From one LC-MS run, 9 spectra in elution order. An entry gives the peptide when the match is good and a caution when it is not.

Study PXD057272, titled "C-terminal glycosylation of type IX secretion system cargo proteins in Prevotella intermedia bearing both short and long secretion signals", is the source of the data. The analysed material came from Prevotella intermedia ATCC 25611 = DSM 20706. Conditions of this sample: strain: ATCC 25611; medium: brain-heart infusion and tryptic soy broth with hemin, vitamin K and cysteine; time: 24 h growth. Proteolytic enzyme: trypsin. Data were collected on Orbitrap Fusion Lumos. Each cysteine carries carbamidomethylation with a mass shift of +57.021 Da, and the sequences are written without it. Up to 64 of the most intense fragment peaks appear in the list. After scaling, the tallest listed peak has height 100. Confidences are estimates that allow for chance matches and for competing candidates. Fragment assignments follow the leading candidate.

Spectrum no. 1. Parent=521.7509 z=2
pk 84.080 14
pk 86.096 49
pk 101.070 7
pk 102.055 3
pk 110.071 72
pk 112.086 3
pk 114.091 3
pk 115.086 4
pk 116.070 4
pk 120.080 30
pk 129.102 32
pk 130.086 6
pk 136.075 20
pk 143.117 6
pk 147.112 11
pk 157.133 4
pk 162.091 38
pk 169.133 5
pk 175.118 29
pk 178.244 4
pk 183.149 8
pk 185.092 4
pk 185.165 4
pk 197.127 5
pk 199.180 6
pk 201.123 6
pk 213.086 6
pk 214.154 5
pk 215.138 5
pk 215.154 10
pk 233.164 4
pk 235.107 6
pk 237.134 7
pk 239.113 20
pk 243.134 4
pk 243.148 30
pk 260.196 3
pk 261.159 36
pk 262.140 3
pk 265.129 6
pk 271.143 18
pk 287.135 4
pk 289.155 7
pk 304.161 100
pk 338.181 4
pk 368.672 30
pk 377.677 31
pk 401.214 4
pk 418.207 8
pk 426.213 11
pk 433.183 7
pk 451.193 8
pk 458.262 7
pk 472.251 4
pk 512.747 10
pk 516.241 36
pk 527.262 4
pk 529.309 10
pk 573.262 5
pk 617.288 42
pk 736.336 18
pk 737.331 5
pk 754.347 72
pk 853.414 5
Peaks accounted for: y1 = 175.118, y2 = 304.161, y4 = 516.241, y5 = 617.288, y6 = 754.347, y6++ = 377.677, y7 = 853.414, b2 = 289.155, b3 = 426.213, b4 = 527.262, y2-NH3 = 287.135, y6-H2O = 736.336, y6-H2O++ = 368.672, y7-H2O++ = 418.207, b2-H2O = 271.143, a1 = 162.091, a2 = 261.159, parent-H2O++ = 512.747, PD-CO internal = 185.092, PD internal = 213.086, VH internal = 237.134, HT internal = 239.113, VHT internal = 338.181, HTPD internal = 451.193, imm. E = 102.055, imm. H = 110.071, imm. R-NH3 = 112.086, imm. F = 120.080
Peptide: (ac)-FVHTPDER (85%)

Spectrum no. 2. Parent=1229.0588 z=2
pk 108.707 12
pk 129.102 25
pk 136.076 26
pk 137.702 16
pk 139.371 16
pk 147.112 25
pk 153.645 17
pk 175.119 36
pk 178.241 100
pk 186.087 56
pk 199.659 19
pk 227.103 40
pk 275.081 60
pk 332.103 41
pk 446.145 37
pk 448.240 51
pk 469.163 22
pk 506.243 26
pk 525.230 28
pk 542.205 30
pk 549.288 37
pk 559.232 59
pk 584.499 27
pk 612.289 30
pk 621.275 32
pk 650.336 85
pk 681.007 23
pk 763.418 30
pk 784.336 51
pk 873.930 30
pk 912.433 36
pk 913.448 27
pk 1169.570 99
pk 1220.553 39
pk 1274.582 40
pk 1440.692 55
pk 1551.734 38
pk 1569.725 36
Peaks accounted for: none
Peptide: unknown

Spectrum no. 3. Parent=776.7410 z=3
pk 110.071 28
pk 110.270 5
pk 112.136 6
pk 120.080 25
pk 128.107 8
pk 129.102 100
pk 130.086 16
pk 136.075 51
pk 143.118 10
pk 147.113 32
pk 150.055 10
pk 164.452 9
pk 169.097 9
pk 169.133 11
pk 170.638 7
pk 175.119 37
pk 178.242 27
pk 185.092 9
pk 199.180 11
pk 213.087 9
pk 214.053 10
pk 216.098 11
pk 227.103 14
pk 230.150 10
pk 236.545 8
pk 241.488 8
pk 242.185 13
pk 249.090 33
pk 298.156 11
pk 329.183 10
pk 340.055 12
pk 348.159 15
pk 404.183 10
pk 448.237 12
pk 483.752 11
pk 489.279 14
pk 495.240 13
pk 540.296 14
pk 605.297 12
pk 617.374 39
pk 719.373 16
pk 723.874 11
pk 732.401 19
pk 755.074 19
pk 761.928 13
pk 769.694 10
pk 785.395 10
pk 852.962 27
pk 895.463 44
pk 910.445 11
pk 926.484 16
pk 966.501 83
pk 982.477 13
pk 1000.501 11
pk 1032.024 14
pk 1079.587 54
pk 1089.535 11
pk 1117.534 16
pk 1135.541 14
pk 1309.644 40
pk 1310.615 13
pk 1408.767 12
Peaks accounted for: y1 = 147.113, y8 = 966.501, y8++ = 483.752, y9 = 1079.587, y9++ = 540.296, y17++ = 1000.501, b15++ = 852.962, y1-H2O = 129.102, y1-NH3 = 130.086, parent-CH4SO+++ = 755.074, imm. Y = 136.075
Peptide: KAKQIM(ox)QSDTTLTIEEIAYK picked at isotope +1 (25%)

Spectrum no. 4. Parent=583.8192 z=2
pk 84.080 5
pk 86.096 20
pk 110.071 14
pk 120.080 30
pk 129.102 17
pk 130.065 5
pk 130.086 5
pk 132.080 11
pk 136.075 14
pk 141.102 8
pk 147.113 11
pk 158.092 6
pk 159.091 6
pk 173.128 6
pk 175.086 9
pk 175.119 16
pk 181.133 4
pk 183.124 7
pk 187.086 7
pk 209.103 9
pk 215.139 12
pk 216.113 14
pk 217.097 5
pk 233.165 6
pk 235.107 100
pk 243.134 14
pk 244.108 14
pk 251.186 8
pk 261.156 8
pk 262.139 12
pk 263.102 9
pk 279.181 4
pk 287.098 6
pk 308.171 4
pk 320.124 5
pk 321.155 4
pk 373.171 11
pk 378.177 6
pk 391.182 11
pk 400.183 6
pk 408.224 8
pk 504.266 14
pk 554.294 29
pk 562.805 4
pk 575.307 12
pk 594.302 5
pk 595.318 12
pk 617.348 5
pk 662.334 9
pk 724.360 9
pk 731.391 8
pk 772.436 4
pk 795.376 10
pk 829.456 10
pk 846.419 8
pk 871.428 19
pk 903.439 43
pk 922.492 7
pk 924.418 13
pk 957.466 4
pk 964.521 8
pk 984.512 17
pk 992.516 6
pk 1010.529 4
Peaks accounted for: y1 = 175.119, y5 = 595.318, y6 = 724.360, y7 = 871.428, y8 = 984.512, b1 = 183.124, b6 = 772.436, b7 = 829.456, b8 = 992.516, y1-NH3 = 158.092, y2-NH3 = 321.155, y3-NH3 = 378.177, b2-NH3 = 279.181, a8 = 964.521, parent-NH3++ = 575.307, imm. L/I = 86.096, imm. F = 120.080, imm. Y = 136.075
Peptide: (+26)-RIFESLGYR (85%)

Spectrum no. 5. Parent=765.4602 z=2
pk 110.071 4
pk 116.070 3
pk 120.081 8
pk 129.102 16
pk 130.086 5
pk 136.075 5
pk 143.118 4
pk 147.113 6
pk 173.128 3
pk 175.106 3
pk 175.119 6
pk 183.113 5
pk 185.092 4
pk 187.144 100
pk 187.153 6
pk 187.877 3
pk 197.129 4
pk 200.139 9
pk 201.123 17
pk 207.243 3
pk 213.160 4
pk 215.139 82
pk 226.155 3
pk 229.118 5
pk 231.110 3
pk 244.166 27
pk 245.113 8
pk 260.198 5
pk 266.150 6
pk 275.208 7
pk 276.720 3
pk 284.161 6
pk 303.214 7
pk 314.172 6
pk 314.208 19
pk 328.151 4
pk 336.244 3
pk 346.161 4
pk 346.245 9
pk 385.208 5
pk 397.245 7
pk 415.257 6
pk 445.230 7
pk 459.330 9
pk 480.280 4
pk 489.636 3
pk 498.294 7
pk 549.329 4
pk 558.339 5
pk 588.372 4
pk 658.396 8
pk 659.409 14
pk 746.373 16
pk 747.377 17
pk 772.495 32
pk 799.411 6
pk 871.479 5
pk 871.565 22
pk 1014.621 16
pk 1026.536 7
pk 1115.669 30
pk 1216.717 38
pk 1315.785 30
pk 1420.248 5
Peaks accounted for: y1 = 147.113, y2 = 275.208, y3 = 346.245, y4 = 459.330, y5 = 588.372, y6 = 659.409, y7 = 772.495, y8 = 871.565, y9 = 1014.621, y10 = 1115.669, y10++ = 558.339, y11 = 1216.717, y12 = 1315.785, y12++ = 658.396, b2 = 215.139, b3 = 314.208, b4 = 415.257, y1-H2O = 129.102, y1-NH3 = 130.086, y10-H2O++ = 549.329, b2-H2O = 197.129, b4-H2O = 397.245, b5-H2O = 498.294, a2 = 187.144, VT-CO internal = 173.128, VT-H2O internal = 183.113, AK internal = 200.139, VT internal = 201.123, IV internal = 213.160, TE(me) internal = 245.113, IAE internal = 314.172, TTE(me)-H2O internal = 328.151, TTE(me) internal = 346.161, AEIA internal = 385.208, VTTE(me) internal = 445.230
Peptide: TIVTTE(me)VIAEIAKK (90%)

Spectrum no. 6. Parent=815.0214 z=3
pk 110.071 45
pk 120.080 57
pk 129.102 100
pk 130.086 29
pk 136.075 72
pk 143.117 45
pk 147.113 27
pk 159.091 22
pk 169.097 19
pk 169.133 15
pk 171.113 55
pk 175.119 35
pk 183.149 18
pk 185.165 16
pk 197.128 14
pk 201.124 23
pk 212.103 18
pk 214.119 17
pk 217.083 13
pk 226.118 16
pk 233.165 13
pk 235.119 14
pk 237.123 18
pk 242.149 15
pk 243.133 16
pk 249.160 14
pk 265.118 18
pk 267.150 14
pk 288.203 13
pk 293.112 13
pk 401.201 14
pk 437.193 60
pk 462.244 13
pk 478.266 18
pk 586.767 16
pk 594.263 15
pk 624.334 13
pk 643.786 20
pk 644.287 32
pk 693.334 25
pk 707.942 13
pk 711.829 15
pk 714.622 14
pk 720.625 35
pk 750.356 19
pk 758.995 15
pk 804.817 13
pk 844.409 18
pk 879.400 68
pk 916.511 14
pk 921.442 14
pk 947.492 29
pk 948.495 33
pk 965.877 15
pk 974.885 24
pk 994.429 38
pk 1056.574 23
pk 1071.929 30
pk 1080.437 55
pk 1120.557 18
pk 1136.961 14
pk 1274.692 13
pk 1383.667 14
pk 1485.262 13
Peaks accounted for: y1 = 175.119, y6 = 693.334, y8 = 879.400, y9 = 994.429, y17++ = 974.885, y19++ = 1080.437, y19+++ = 720.625, b2 = 171.113, y17-H2O++ = 965.877, y19-NH3++ = 1071.929, b5-NH3 = 478.266, a2 = 143.117, imm. Y = 136.075
Peptide: AVLPNPQDLGENYDGETSIGCR, carrying a calcium ion in place of two protons (+37.947 Da) at an undetermined site (40%)

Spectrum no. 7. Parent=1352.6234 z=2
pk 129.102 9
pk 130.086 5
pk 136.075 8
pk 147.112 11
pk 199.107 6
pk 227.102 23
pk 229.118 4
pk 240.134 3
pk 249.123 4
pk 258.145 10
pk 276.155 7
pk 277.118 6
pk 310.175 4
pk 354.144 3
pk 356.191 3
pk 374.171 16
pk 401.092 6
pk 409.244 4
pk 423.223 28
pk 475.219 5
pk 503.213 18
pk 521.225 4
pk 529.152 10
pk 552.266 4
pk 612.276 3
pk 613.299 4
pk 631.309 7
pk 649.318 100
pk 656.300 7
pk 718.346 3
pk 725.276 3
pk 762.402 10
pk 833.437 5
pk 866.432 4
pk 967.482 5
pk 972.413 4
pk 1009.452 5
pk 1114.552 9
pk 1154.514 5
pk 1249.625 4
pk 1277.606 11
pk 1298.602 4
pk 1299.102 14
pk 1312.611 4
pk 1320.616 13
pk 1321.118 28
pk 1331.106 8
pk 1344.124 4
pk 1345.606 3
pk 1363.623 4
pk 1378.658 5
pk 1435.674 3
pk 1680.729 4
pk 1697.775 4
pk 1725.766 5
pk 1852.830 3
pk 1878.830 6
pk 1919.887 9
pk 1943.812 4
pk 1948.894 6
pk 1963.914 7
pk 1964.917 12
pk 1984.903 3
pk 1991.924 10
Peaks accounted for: y1 = 147.112, y2 = 276.155, y3 = 423.223, y4 = 552.266, y5 = 649.318, y6 = 762.402, y7 = 833.437, b5 = 656.300, b7 = 866.432, b8 = 967.482, b9 = 1114.552, b10 = 1277.606, b11 = 1378.658, b12 = 1435.674, b12++ = 718.346, y1-H2O = 129.102, y1-NH3 = 130.086, y2-H2O = 258.145, y5-H2O = 631.309, y12-CH4SO = 1363.623, b16-CH4SO = 1878.830, b17-CH4SO = 1991.924, a2 = 229.118, a10 = 1249.625, parent-CH4SO++ = 1320.616, PE-CO internal = 199.107, PE internal = 227.102, TF internal = 249.123, EF internal = 277.118, PEF internal = 374.171, PEFE internal = 503.213, imm. Y = 136.075, parent-CH4SO++ isotope = 1321.118
Peptide: (+26)-TEENRPLTFYTGCEM(ox)ALPEFEK (85%)

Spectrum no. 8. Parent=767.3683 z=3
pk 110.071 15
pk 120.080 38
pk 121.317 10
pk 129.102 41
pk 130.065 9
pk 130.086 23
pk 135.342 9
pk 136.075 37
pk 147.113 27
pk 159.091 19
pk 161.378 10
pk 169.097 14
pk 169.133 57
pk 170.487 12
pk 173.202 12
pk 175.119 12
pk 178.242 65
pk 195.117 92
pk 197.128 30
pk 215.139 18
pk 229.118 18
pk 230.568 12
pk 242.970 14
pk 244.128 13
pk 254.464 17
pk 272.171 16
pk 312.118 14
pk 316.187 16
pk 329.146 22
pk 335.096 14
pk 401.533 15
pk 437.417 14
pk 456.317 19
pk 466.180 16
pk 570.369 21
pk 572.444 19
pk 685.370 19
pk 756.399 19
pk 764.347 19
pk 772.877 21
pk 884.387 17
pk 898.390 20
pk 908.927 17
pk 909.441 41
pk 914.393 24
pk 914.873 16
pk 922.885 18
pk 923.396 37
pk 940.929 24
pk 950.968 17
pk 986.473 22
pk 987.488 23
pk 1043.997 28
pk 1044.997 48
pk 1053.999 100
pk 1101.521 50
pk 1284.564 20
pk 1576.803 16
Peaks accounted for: y1 = 147.113, y4 = 456.317, y5 = 570.369, y13++ = 772.877, y16++ = 950.968, y17++ = 986.473, y18++ = 1043.997, b3 = 329.146, y1-H2O = 129.102, y1-NH3 = 130.086, b3-NH3 = 312.118, imm. F = 120.080, imm. Y = 136.075
Peptide: VNDANIEPVFFAYPDNPVLK and a calcium ion in place of two protons (+37.947 Da), position not fixed by the fragments (40%)

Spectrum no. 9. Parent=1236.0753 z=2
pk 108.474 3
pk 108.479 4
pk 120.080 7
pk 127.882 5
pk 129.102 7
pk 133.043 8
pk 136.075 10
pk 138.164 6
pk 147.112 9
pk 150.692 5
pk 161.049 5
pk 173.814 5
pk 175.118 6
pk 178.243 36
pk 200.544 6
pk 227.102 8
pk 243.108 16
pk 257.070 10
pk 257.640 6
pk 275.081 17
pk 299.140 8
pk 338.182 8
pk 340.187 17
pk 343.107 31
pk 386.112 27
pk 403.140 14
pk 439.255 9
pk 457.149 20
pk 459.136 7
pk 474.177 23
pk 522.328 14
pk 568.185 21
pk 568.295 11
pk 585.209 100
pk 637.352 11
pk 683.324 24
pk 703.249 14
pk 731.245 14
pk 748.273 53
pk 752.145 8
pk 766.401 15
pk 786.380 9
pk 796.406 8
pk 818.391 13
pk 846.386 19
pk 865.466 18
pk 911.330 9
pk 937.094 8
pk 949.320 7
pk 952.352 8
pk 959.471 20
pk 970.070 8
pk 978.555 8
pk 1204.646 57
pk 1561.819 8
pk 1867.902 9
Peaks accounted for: y1 = 147.112, y4 = 522.328, y5 = 637.352, y6 = 766.401, y7 = 865.466, y8 = 978.555, y10 = 1204.646, b3 = 343.107, b4 = 457.149, b5 = 585.209, b6 = 748.273, b7 = 911.330, y1-H2O = 129.102, b5-NH3 = 568.185, b6-NH3 = 731.245, PE internal = 227.102, NQ internal = 243.108, CN internal = 275.081, IPE internal = 340.187, CNQ internal = 403.140, PEIV internal = 439.255, ACNQ internal = 474.177, PEIVE internal = 568.295, PEIVED internal = 683.324, imm. C(cam) = 133.043, imm. Y = 136.075
Peptide: (pyro)-EACNQYYENIPEIVEDYLVK (75%)